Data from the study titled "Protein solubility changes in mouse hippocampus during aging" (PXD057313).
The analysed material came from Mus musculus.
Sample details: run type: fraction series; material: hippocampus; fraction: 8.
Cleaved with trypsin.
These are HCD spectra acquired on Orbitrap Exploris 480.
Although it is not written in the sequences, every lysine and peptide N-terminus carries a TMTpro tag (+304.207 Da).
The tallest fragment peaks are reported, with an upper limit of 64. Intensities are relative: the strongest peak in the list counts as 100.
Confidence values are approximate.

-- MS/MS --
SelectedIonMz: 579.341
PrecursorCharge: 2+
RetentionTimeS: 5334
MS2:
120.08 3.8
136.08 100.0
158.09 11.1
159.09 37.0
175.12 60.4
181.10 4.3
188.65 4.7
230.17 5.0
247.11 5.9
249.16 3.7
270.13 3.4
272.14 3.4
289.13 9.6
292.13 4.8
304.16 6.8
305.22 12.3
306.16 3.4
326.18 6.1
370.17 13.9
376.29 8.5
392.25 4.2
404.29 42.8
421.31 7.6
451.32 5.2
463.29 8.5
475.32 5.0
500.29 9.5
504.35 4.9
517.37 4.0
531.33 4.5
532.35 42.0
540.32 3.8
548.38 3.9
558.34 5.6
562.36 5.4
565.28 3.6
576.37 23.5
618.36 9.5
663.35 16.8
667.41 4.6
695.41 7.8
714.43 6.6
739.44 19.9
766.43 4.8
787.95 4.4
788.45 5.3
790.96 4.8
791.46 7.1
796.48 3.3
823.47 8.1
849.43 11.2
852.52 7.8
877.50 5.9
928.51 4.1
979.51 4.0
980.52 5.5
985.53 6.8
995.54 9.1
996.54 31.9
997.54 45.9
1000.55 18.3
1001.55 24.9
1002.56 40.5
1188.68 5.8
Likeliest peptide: SAIYLMR (high, 99%)
Mods: only the fixed ones | Formula: C46[13C]7H89N11[15N]2O13S | Share of listed intensity explained: 33% | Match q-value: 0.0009 | Protein match: T-cell immunomodulatory protein (Itfg1, Q99KW9) | Taxon: Mus musculus | Precursor neutral mass: 1156.667 Da | Residues whose order the peaks leave open: none
Labelled peaks:
136.08: imm Y
158.09: y1-17
175.12: y1
289.13: y2-17
305.22: whole tag
306.16: y2
392.25: b1
463.29: b2
548.38: a3
565.28: y4-17
576.37: b3
739.44: b4
766.43: y6
852.52: b5